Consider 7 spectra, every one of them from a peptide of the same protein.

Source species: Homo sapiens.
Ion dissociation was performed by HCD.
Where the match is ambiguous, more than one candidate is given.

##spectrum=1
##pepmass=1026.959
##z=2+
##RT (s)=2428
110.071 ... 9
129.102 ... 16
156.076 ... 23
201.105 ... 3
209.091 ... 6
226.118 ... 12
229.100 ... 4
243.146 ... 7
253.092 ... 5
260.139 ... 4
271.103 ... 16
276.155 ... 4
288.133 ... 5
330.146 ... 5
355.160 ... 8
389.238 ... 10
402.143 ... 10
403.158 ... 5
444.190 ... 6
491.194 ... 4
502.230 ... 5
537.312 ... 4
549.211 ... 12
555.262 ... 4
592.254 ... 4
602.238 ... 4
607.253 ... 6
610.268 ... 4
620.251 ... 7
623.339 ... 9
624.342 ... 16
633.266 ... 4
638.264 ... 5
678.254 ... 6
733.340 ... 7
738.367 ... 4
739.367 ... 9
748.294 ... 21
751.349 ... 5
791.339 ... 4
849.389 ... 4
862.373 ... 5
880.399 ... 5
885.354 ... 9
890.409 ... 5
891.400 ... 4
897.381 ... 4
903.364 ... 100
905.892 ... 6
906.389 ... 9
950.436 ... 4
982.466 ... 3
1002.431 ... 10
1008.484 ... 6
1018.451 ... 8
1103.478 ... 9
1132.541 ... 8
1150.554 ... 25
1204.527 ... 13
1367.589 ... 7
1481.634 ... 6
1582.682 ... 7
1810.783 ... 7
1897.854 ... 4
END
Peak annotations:
- y_1+, 156.076
- y_2+, 271.103
- y_3+, 402.143
- y_4+, 549.211
- y_5+, 678.254
- y_7+, 903.364
- y_8+, 1002.431
- y_9+, 1103.478
- y_10+, 1204.527
- y_11+, 1367.589
- y_12+, 1481.634
- y_13+, 1582.682
- y_15+, 1810.783
- y_15++, 905.892
- b_2+, 243.146
- b_7+, 849.389
- b_8+, 950.436
- b_10+, 1150.554
- b_16+, 1897.854
- y_2-H2O+, 253.092
- y_7-H2O+, 885.354
- y_15-NH3++, 897.381
- b_2-NH3+, 226.118
- b_5-NH3+, 555.262
- b_10-H2O+, 1132.541
- parent-NH3++, 1018.451
- int. PM-CO, 201.105
- int. PM, 229.100
- int. PMT, 330.146
- int. PQE, 355.160
- int. NPMT, 444.190
- int. PQEF, 502.230
- int. PMTNY, 607.253
- int. PQEFM, 633.266
- int. PQEFMD, 748.294
- H immonium, 110.071
- y_15++ M+1, 906.389
Top hit: KNPMTNYTTVPQEFMDH
Certainty: almost certain
Could also be: none

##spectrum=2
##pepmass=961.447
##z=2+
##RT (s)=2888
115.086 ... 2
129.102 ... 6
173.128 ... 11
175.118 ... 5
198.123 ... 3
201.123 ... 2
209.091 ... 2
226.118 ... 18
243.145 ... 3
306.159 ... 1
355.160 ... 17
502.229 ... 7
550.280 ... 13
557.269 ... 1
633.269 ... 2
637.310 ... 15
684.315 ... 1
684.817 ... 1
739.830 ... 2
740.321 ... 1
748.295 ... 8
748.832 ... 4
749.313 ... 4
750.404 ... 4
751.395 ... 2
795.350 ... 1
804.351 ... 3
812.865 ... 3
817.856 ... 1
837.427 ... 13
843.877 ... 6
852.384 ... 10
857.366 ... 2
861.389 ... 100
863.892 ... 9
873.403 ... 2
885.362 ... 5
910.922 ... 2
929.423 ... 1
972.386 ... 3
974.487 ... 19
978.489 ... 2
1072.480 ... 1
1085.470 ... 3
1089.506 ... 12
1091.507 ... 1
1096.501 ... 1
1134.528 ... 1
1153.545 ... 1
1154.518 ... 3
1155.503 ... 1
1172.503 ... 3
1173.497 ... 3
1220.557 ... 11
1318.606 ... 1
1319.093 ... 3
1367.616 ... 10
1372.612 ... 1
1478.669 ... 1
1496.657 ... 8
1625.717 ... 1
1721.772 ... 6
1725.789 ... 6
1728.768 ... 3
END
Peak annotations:
- y_1+, 175.118
- y_2+, 306.159
- y_4+, 550.280
- y_5+, 637.310
- y_6+, 750.404
- y_7+, 837.427
- y_8+, 974.487
- y_9+, 1089.506
- y_10+, 1220.557
- y_11+, 1367.616
- y_11++, 684.315
- y_12+, 1496.657
- y_12++, 748.832
- y_13++, 812.865
- y_14+, 1721.772
- y_14++, 861.389
- y_15++, 910.922
- b_2+, 201.123
- b_9+, 1085.470
- b_10+, 1172.503
- b_12+, 1372.612
- y_9-NH3+, 1072.480
- y_12-H2O+, 1478.669
- y_12-H2O++, 739.830
- y_12-NH3++, 740.321
- y_13-NH3++, 804.351
- y_14-H2O++, 852.384
- a_2+, 173.128
- int. PQ-CO, 198.123
- int. PQ, 226.118
- int. PQE, 355.160
- int. PQEF, 502.229
- int. PQEFM, 633.269
- int. PQEFMD, 748.295
- y_11++ M+1, 684.817
- b_10+ M+1, 1173.497
Top hit: TVPQEFMDHSISPFMR
Certainty: almost certain
Could also be: none

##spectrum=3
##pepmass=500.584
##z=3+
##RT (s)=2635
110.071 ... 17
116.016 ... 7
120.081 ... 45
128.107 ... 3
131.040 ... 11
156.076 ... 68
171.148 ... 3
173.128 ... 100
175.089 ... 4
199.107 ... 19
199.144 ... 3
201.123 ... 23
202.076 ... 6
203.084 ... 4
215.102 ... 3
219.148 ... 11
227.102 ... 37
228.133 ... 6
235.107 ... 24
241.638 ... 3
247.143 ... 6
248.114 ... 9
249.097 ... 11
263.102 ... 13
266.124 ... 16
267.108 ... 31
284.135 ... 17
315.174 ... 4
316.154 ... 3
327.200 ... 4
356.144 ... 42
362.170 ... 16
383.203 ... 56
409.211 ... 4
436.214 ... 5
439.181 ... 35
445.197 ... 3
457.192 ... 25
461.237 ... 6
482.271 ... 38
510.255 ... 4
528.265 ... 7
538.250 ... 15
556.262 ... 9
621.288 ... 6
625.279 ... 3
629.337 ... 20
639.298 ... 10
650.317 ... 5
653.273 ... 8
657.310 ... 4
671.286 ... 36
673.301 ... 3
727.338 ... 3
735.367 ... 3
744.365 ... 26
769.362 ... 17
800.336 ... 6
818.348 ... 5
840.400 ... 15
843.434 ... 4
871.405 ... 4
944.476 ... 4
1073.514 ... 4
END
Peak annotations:
- y_1+, 156.076
- y_2+, 284.135
- y_3+, 383.203
- y_4+, 482.271
- y_4++, 241.638
- y_5+, 629.337
- y_5++, 315.174
- y_6+, 744.365
- y_7+, 843.434
- y_8+, 944.476
- y_9+, 1073.514
- y_11++, 650.317
- b_2+, 201.123
- b_5+, 556.262
- b_6+, 657.310
- b_8+, 871.405
- y_2-H2O+, 266.124
- y_2-NH3+, 267.108
- y_6-NH3+, 727.338
- y_9-H2O++, 528.265
- b_4-H2O+, 409.211
- b_5-H2O+, 538.250
- b_6-H2O+, 639.298
- a_2+, 173.128
- int. VV-CO, 171.148
- int. PE-CO, 199.107
- int. VV, 199.144
- int. VD, 215.102
- int. FV-CO, 219.148
- int. PE, 227.102
- int. VQ, 228.133
- int. DF-CO, 235.107
- int. FV, 247.143
- int. DF, 263.102
- int. VVQ, 327.200
- int. PEE, 356.144
- int. VDF, 362.170
- int. PEET, 457.192
- int. VDFV, 461.237
- int. PEETVD, 671.286
- H immonium, 110.071
- F immonium, 120.081
Top hit: SLPEETVDFVVQH
Certainty: almost certain
Could also be: none

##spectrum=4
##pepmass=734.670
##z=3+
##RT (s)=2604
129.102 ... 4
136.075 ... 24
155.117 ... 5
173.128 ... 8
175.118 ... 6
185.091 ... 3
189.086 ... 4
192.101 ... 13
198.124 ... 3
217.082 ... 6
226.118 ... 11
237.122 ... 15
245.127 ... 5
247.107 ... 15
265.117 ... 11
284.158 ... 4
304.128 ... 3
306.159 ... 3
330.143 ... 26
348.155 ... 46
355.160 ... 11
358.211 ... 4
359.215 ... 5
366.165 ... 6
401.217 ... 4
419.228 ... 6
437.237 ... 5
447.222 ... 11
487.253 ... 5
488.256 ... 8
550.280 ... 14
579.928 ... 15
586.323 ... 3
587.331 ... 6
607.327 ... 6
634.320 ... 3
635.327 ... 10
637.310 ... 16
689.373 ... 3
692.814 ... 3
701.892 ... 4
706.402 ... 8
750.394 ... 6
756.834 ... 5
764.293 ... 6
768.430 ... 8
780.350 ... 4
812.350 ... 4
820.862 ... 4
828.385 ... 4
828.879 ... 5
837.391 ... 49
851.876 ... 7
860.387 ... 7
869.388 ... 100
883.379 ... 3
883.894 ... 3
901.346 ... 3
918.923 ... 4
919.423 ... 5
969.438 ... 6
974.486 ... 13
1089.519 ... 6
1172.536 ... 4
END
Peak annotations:
- y_1+, 175.118
- y_2+, 306.159
- y_4+, 550.280
- y_5+, 637.310
- y_6+, 750.394
- y_8+, 974.486
- y_9+, 1089.519
- y_12++, 756.834
- y_13++, 820.862
- y_14++, 869.388
- y_15++, 918.923
- y_16++, 969.438
- b_2+, 265.117
- b_3+, 366.165
- y_13-NH3++, 812.350
- y_14-CH4SO++, 837.391
- y_14-H2O++, 860.387
- b_2-H2O+, 247.107
- b_3-H2O+, 348.155
- b_4-H2O+, 447.222
- a_2+, 237.122
- int. SP, 185.091
- int. PQ-CO, 198.124
- int. PQ, 226.118
- int. PF, 245.127
- int. PQE, 355.160
- int. PQEFM(+15.99)D, 764.293
- Y immonium, 136.075
- y_15++ M+1, 919.423
Top hit: YTTVPQEFM(+15.99)DHSISPFMR
Certainty: almost certain
Could also be: none

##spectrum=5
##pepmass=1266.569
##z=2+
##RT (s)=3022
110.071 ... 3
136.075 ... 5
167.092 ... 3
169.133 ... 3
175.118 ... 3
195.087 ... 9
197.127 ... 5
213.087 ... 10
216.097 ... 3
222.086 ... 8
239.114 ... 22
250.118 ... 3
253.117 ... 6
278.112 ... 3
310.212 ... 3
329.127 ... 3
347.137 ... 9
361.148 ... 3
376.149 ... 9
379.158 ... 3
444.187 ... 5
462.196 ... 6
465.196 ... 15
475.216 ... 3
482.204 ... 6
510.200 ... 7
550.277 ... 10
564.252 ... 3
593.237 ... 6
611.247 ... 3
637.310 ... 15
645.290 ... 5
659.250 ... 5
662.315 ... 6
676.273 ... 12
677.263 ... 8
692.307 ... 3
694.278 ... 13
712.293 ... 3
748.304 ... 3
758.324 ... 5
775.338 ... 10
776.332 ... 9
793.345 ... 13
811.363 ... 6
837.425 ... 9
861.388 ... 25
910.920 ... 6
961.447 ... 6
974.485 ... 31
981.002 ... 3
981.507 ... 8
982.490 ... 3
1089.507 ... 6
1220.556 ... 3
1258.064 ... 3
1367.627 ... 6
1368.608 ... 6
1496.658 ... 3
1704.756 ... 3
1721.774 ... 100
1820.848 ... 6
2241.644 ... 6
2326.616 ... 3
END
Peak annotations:
- y_1+, 175.118
- y_4+, 550.277
- y_5+, 637.310
- y_7+, 837.425
- y_8+, 974.485
- y_9+, 1089.507
- y_10+, 1220.556
- y_11+, 1367.627
- y_12+, 1496.658
- y_14+, 1721.774
- y_14++, 861.388
- y_15+, 1820.848
- y_15++, 910.920
- y_16++, 961.447
- b_3+, 347.137
- b_4+, 510.200
- b_5+, 611.247
- b_6+, 712.293
- b_7+, 811.363
- y_14-NH3+, 1704.756
- b_3-H2O+, 329.127
- b_5-H2O+, 593.237
- b_6-H2O+, 694.278
- b_7-H2O+, 793.345
- a_4+, 482.204
- parent-NH3++, 1258.064
- int. VP-CO, 169.133
- int. VP, 197.127
- int. TN, 216.097
- int. NY-CO, 250.118
- int. NY, 278.112
- int. TNY-H2O, 361.148
- int. TNY, 379.158
- H immonium, 110.071
- Y immonium, 136.075
Top hit: MTNYTTVPQEFMDHSISPFMR
Certainty: almost certain
Could also be: none

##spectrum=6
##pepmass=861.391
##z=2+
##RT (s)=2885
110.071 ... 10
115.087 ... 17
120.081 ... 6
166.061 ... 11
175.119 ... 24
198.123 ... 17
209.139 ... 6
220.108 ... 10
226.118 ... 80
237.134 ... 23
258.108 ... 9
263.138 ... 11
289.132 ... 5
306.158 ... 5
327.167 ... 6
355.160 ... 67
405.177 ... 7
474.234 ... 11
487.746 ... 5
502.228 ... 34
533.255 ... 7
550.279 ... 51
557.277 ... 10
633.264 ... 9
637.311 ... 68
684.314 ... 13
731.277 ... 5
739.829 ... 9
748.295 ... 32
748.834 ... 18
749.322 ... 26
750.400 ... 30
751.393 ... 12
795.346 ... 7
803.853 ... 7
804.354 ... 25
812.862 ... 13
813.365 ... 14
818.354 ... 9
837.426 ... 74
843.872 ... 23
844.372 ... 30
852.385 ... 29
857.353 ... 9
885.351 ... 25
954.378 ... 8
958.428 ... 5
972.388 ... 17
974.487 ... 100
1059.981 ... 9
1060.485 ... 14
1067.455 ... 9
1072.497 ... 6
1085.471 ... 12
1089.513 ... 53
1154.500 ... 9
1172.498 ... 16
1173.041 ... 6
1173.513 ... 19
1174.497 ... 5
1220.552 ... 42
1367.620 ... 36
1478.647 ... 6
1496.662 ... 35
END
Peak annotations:
- y_1+, 175.119
- y_2+, 306.158
- y_4+, 550.279
- y_5+, 637.311
- y_6+, 750.400
- y_7+, 837.426
- y_8+, 974.487
- y_8++, 487.746
- y_9+, 1089.513
- y_10+, 1220.552
- y_11+, 1367.620
- y_11++, 684.314
- y_12+, 1496.662
- y_12++, 748.834
- y_13++, 812.862
- b_2+, 226.118
- b_3+, 355.160
- b_4+, 502.228
- b_5+, 633.264
- b_6+, 748.295
- b_7+, 885.351
- b_8+, 972.388
- b_9+, 1085.471
- b_10+, 1172.498
- y_2-NH3+, 289.132
- y_4-NH3+, 533.255
- y_12-H2O+, 1478.647
- y_12-H2O++, 739.829
- y_13-H2O++, 803.853
- y_13-NH3++, 804.354
- b_8-H2O+, 954.378
- b_9-H2O+, 1067.455
- b_10-H2O+, 1154.500
- a_2+, 198.123
- a_3+, 327.167
- a_4+, 474.234
- a_7+, 857.353
- parent-H2O++, 852.385
- int. QE, 258.108
- int. QEF, 405.177
- H immonium, 110.071
- F immonium, 120.081
- y_13++ M+1, 813.365
Top hit: PQEFMDHSISPFMR
Certainty: almost certain
Could also be: none

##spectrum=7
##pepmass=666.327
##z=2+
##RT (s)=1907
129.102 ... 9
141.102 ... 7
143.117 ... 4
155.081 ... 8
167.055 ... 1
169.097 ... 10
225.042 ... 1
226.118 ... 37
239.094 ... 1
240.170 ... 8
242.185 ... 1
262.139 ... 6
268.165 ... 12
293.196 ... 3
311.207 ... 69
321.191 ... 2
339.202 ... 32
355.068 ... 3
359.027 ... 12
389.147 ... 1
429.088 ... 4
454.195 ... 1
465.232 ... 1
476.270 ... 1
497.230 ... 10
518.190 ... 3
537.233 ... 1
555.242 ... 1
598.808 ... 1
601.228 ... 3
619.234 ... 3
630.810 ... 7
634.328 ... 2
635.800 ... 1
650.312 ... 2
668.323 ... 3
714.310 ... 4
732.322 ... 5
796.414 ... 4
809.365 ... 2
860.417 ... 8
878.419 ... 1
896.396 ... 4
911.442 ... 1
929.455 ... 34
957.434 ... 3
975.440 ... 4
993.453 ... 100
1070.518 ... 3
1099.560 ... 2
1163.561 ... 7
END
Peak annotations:
- y_2+, 262.139
- y_4+, 476.270
- y_7+, 809.365
- y_8+, 896.396
- y_9+, 993.453
- y_9++, 497.230
- y_11+, 1163.561
- y_12++, 630.810
- b_2+, 169.097
- b_3+, 226.118
- b_4+, 339.202
- b_10+, 957.434
- b_11+, 1070.518
- y_9-CH4SO+, 929.455
- y_9-H2O+, 975.440
- y_9-CH4SO++, 465.232
- y_11-CH4SO+, 1099.560
- y_12-CH4SO++, 598.808
- b_4-H2O+, 321.191
- a_2+, 141.102
- a_4+, 311.207
- parent-CH4SO++, 634.328
- int. PG, 155.081
- int. LK, 242.185
- int. PGI, 268.165
- int. PSGM(+15.99), 389.147
- int. PSGM(+15.99)E, 518.190
- int. PSGM(+15.99)ET, 619.234
Top hit: APGIPSGM(+15.99)ETLKD
Certainty: almost certain
Could also be: none

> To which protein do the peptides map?
Sulfotransferase 1A1 (SULT1A1, P50225).

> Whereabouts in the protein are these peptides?
APGIPSGMETLKD (86-98), SLPEETVDFVVQH (214-226), KNPMTNYTTVPQEFMDH (234-250), MTNYTTVPQEFMDHSISPFMR (237-257), YTTVPQEFMDHSISPFMR (240-257), TVPQEFMDHSISPFMR (242-257), PQEFMDHSISPFMR (244-257).

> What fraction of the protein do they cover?
Of 295 residues, they cover 50 (17%).